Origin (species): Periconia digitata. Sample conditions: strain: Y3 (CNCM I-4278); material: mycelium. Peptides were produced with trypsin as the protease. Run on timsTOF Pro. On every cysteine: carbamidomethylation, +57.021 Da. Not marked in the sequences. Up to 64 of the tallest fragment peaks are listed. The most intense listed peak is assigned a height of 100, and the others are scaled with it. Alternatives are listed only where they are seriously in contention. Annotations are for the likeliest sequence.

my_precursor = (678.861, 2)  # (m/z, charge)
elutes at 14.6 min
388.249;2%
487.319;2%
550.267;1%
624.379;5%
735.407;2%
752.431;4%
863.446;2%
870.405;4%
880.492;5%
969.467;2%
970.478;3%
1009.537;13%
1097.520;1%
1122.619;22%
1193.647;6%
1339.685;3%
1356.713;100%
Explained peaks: y3 388.249, y4 487.319, y5 624.379, y6 752.431, y7 880.492, y8 1009.537, y9 1122.619, y10 1193.647, b7 870.405, b8 969.467, b9 1097.520, y6-NH3 735.407, precursor 1356.713
Interpretation: YALEQQHVQIK
Estimated confidence: secure
PTMs: none
Share of listed intensity explained: 95%
Bonds covered: 9 of 10
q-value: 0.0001
Protein match: Transcriptional repressor Tup1 N-terminal domain-containing protein (PDIGIT_LOCUS6484, A0A9W4UEJ3)
Position in protein: 67-77
Stretches of unproven order: I10-K11